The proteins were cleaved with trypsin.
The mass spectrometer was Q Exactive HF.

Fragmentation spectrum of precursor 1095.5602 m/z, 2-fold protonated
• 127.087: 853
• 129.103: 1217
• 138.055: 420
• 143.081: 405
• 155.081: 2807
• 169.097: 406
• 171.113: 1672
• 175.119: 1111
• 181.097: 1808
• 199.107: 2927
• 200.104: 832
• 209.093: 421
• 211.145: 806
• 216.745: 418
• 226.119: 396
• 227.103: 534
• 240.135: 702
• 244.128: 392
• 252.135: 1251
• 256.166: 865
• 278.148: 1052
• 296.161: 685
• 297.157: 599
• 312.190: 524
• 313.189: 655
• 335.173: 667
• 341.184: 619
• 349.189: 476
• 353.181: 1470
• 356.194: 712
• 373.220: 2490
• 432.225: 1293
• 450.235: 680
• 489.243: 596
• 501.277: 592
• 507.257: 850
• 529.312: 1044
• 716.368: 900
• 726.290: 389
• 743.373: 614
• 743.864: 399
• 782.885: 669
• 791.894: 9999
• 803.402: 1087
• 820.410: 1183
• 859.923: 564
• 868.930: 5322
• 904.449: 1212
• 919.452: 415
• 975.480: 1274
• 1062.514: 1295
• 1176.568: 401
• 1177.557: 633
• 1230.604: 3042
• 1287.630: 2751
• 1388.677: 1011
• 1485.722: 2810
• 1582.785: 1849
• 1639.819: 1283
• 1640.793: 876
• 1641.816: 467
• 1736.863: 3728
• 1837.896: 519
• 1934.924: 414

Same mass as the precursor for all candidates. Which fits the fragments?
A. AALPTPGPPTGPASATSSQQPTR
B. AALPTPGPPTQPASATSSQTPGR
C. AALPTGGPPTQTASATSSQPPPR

A = AALPTPGPPTGPASATSSQQPTR.

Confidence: 99%
Peak annotations:
y1+: 175.119
y3+: 373.220
y4+: 501.277
y6+: 716.368
y7+: 803.402
y8+: 904.449
y9+: 975.480
y10+: 1062.514
y12+: 1230.604
y13+: 1287.630
y14+: 1388.677
y15+: 1485.722
y15++: 743.373
y16+: 1582.785
y16++: 791.894
y17+: 1639.819
y17++: 820.410
y18+: 1736.863
y18++: 868.930
y19+: 1837.896
y19++: 919.452
b2+: 143.081
b3+: 256.166
y3-NH3+: 356.194
y16-H2O++: 782.885
y18-H2O++: 859.923
internal PG-CO: 127.087
internal PG: 155.081
internal PA: 169.097
internal PT-CO: 171.113
internal PT-H2O: 181.097
internal PT: 199.107
internal LP: 211.145
internal QP: 226.119
internal PGP: 252.135
internal PTP-H2O: 278.148
internal PTP: 296.161
internal LPT: 312.190
internal PGPP: 349.189
internal PTPG: 353.181
internal PTPGP: 450.235
internal PGPPTG: 507.257